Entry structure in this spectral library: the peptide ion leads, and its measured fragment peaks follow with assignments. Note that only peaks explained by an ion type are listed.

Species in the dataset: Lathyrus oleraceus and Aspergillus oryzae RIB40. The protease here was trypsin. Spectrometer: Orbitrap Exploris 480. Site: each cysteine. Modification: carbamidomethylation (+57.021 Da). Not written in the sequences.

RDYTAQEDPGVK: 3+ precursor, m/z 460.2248
136.077 21 Y immonium
272.133 19 b2
400.256 100 y4
435.200 18 b3
518.237 43 b4-H2O
536.243 45 b4
644.325 23 y6
755.362 21 y7-NH3
772.386 20 y7
Confidence in the match: 0.99

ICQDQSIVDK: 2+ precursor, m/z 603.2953
129.103 28 y1-H2O
130.086 25 y1-NH3
133.043 33 C(cam) immonium
147.113 45 y1
244.129 14 y2-H2O
246.126 21 a2
262.140 100 y2
274.121 45 b2
289.097 20 int CQ
361.209 36 y3
538.245 25 y9-NH3 2+
546.753 32 y9 2+
561.324 20 y5
672.353 14 y6-NH3
689.383 17 y6
804.413 35 y7
915.448 31 y8-NH3
932.472 52 y8
1092.506 36 y9
Confidence in the match: 0.99